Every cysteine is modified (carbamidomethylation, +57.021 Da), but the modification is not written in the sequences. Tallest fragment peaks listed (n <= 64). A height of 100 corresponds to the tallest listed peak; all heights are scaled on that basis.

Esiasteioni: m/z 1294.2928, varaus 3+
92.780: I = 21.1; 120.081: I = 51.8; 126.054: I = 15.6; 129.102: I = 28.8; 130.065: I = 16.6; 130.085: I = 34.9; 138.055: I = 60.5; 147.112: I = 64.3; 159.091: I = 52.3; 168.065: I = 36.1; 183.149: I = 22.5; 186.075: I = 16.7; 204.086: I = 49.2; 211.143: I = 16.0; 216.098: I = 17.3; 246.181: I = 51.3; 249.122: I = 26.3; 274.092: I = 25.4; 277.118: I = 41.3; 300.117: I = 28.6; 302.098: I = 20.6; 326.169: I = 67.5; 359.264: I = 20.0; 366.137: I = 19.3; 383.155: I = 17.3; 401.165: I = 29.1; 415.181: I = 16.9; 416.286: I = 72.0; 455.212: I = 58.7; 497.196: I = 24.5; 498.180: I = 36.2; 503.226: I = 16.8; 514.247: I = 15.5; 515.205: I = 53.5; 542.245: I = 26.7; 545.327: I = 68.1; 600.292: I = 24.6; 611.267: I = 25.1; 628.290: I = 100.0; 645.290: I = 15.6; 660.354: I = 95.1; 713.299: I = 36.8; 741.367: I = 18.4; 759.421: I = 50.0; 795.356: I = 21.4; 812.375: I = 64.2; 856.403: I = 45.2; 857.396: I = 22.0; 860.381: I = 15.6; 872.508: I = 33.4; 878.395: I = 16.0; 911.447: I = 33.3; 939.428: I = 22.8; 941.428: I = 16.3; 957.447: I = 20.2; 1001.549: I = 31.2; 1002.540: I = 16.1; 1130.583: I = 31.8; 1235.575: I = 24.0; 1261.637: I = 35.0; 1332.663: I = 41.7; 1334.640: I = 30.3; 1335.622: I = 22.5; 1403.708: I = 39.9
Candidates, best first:
  EFFPLDESGNVVPSDTNILDTWAAMEELVDEGLVK picked at isotope +1 (85%)
Chemical formula: C173H263N39O60S | Share of listed intensity explained: 63% | Bond coverage: 15 of 34 | Source protein: Aldo-keto reductase family 1 member B1 (AKR1B1, P15121) | Organism: Homo sapiens | Observed mass: 3879.857 Da (M+1 peak) | Stretches of unproven order: E1-F2, F3-E7, S8-W22
Ion assignments:
120.081	Imm-F
129.102	y1-H2O+
130.085	y1-NH3+
147.112	y1+
159.091	Imm-W
183.149	int PL-CO
211.143	int PL
216.098	int TN
246.181	y2+
249.122	a2+
277.118	b2+
300.117	int PSD
302.098	int DEG
326.169	int PLD
359.264	y3+
401.165	int PSDT
415.181	int DEGL
416.286	y4+
455.212	int PLDE
503.226	b4-H2O+
515.205	int PSDTN
542.245	int PLDES
545.327	y5+
628.290	int PSDTNI
660.354	y6+
759.421	y7+
860.381	b7-H2O+
872.508	y8+
878.395	b7+
1001.549	y9+
1130.583	y10+
1261.637	y11+
1332.663	y12+
1403.708	y13+

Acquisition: This sample is of Homo sapiens origin. Proteins were digested with trypsin. These are HCD spectra.